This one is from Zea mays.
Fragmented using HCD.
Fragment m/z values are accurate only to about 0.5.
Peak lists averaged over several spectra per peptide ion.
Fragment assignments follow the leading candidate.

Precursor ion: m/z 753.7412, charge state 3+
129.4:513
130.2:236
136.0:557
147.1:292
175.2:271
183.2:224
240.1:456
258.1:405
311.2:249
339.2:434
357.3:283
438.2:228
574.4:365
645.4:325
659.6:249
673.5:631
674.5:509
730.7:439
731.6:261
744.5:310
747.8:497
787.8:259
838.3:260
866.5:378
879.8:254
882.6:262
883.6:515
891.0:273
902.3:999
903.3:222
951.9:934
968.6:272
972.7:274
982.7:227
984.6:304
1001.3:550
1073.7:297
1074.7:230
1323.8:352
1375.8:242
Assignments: y1 +K = 147.1; y6 = 659.6; y9 +LEA = 972.7; y12 +HLT = 1323.8; y14(2+) +LH = 787.8; y15(2+) +T = 838.3; y16(2+) +G = 866.5; y17(2+) +A = 902.3; y18(2+) +V = 951.9; y19(2+) +V = 1001.3; y1-NH3 or b2(2+) = 130.2; y13(2+) or y7 = 730.7; y10 or b10 = 1073.7; parent-H2O(3+) = 747.8
First choice: EQ(+0.98)VVAGTLHHLTLEAVEAGRK
ID confidence: 90%
Also possible: EQVVAGTLHHLTLEAVEAGR(+0.98)K, 10%
Elemental formula: C98H163N29O32
Calculated mass: 2258.2019 Da
Intensity explained: 41%
Bonds covered: 10 of 20